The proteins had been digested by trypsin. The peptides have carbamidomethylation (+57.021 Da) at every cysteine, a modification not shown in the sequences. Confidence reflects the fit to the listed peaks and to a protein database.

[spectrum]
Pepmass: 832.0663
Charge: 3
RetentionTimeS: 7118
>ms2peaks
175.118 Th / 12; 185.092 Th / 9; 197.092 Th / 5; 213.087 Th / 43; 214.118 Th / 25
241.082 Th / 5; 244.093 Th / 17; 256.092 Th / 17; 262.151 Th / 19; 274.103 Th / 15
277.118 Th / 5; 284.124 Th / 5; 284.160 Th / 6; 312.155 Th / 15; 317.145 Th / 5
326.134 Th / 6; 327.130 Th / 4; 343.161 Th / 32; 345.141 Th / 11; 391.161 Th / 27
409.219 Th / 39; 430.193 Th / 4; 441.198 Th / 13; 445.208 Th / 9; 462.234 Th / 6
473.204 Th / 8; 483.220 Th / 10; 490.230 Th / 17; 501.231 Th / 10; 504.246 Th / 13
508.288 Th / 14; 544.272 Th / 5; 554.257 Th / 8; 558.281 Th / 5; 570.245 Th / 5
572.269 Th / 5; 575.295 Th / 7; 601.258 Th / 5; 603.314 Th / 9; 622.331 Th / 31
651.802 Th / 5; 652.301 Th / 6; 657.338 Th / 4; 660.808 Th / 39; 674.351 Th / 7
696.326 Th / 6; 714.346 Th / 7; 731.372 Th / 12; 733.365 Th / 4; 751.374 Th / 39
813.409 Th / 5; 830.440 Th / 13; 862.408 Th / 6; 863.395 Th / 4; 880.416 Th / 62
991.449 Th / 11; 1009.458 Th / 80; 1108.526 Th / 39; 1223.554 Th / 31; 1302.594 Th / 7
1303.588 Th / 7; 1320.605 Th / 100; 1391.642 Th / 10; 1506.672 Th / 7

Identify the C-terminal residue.
Arginine (R)

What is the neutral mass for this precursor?
First m/z − 1.00728, then × 3: 2493.177 Da.

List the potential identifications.
VNEFIAGVGTDAPDVEEENVFSR (secure)

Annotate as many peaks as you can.
* 175.12 = y1
* 262.15 = y2
* 409.22 = y3
* 508.29 = y4
* 622.33 = y5
* 751.37 = y6
* 880.42 = y7
* 1009.46 = y8
* 1108.53 = y9
* 1223.55 = y10
* 1320.61 = y11
* 660.81 = y11 2+
* 1391.64 = y12
* 696.33 = y12 2+
* 1506.67 = y13
* 214.12 = b2
* 343.16 = b3
* 490.23 = b4
* 603.31 = b5
* 674.35 = b6
* 731.37 = b7
* 830.44 = b8
* 733.37 = y6-H2O
* 862.41 = y7-H2O
* 863.40 = y7-NH3
* 991.45 = y8-H2O
* 1302.59 = y11-H2O
* 1303.59 = y11-NH3
* 651.80 = y11-H2O 2+
* 197.09 = b2-NH3
* 326.13 = b3-NH3
* 473.20 = b4-NH3
* 714.35 = b7-NH3
* 813.41 = b8-NH3
* 462.23 = a4
* 185.09 = int(PD-CO)
* 213.09 = int(PD)
* 244.09 = int(NE)
* 256.09 = int(GTD-H2O)
* 274.10 = int(GTD)
* 277.12 = int(EF)
* 284.12 = int(DAP)
* 312.16 = int(PDV)
* 345.14 = int(GTDA)
* 391.16 = int(NEF)
* 441.20 = int(PDVE)
* 504.25 = int(NEFI)
* 570.25 = int(PDVEE)
* 652.30 = y11-H2O 2+ 13C

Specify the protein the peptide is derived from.
SH3 domain-containing protein (TASH3, F4IL68), residues 990 to 1012; it is shared, with other genes numbering 5.